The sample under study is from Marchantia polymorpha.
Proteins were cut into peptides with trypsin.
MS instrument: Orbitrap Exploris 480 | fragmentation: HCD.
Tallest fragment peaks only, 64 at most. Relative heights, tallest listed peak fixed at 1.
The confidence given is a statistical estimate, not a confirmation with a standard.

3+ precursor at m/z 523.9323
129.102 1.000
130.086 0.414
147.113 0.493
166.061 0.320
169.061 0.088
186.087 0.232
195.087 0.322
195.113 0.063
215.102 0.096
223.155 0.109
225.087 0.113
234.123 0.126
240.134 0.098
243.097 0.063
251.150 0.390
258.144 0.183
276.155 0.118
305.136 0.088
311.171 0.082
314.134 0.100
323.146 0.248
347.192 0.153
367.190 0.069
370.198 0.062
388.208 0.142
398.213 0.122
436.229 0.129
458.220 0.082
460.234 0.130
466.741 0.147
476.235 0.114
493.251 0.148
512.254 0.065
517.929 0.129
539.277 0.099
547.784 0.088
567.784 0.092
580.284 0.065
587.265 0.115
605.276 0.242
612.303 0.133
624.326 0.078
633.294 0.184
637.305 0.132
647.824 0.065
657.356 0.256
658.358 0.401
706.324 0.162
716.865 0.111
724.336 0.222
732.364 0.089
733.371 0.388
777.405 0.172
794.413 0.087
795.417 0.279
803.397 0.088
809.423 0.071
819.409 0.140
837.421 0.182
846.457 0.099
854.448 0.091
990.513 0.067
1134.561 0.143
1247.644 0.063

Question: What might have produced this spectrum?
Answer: HGQLGSGSLKEEAEK
Confidence: confident

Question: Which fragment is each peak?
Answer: 129.102 is y1-H2O, 130.086 is y1-NH3, 147.113 is y1, 186.087 is internal GQ, 195.087 is b2, 258.144 is y2-H2O, 276.155 is y2, 305.136 is b3-H2O, 323.146 is b3, 347.192 is y3, 367.190 is y6++, 436.229 is b4, 458.220 is y4-H2O, 476.235 is y4, 493.251 is b5, 517.929 is precursor-H2O+++, 539.277 is y10++, 547.784 is b11++, 567.784 is y11++, 580.284 is b6, 587.265 is y5-H2O, 605.276 is y5, 612.303 is b12++, 624.326 is y12++, 637.305 is b7, 647.824 is b13++, 706.324 is b8-H2O, 716.865 is y14++, 724.336 is b8, 733.371 is y6, 809.423 is a9, 819.409 is b9-H2O, 837.421 is b9, 846.457 is y7, 990.513 is y9, 1134.561 is y11, 1247.644 is y12